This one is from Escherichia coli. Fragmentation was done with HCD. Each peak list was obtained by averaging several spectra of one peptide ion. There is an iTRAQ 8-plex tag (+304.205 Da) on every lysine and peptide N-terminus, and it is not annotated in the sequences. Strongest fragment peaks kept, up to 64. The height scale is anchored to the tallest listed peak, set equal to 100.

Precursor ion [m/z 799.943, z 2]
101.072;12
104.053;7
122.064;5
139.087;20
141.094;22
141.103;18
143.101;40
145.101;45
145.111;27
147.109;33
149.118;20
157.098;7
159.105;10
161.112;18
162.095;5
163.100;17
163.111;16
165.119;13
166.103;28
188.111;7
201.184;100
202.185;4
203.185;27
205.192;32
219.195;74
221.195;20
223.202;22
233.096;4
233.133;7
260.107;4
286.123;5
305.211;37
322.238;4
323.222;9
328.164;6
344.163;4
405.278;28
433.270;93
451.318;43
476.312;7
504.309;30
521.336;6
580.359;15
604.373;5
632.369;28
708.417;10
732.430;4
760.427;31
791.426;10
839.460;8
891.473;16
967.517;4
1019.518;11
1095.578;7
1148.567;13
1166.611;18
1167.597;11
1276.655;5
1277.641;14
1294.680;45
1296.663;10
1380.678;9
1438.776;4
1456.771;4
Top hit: QAQQMQEK (very strong, 99%)
PTMs: only the fixed ones | Monoisotopic mass: 1597.8707 Da | Bonds covered: 7 of 7
Peak assignments: 451.318 [y1], 580.359 [y2], 708.417 [y3], 839.460 [y4], 967.517 [y5], 1095.578 [y6], 1166.611 [y7], 433.270 [b1], 504.309 [b2], 632.369 [b3], 760.427 [b4], 891.473 [b5], 1019.518 [b6], 1148.567 [b7], 405.278 [a1], 476.312 [a2], 604.373 [a3], 732.430 [a4], 791.426 [precursor-NH3++], 328.164 [internal-AQQ], 101.072 [imm. Q], 104.053 [imm. M], 305.211 [intact tag], 1167.597 [y7 isotope]